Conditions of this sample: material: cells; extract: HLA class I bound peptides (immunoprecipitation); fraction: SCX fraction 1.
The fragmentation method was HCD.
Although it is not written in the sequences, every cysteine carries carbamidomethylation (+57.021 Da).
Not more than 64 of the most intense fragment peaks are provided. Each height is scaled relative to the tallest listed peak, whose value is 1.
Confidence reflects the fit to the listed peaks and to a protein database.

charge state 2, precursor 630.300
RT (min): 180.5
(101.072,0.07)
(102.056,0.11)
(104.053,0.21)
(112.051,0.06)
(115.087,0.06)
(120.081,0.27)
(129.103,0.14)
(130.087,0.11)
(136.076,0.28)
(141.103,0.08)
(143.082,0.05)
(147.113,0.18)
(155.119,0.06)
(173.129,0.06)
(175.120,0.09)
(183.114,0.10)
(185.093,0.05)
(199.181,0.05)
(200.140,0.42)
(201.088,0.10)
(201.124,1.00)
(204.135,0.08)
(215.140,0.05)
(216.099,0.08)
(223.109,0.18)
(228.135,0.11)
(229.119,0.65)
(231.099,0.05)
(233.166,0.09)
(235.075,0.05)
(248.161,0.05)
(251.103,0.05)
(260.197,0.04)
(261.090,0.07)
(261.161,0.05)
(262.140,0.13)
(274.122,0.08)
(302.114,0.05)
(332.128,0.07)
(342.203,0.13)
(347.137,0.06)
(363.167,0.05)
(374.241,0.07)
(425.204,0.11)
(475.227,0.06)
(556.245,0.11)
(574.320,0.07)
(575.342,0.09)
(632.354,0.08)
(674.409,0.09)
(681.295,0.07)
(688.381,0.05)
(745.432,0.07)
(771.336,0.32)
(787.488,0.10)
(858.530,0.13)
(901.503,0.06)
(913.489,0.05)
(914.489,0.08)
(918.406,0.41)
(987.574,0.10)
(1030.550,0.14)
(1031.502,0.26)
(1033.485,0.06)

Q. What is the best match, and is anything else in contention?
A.
#1 DLLFSQMYDK [99%]

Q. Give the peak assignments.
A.
y1 147.113
y2 262.140
y3 425.204
y4 556.245
y6 771.336
y7 918.406
b2 229.119
b3 342.203
y1-H2O 129.103
y1-NH3 130.087
a2 201.124
int SQ 216.099
int LF-CO 233.166
int LF 261.161
int SQM 347.137
int FSQ 363.167
imm Q 101.072
imm M 104.053
imm F 120.081
imm Y 136.076

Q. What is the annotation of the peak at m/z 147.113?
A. m/z 147.113: y1, the last residue (K), charge 1+.

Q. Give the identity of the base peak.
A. m/z 201.124 is a2: the first 2 residues (DL), charge 1+, minus CO.

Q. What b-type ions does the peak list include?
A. b2 and b3.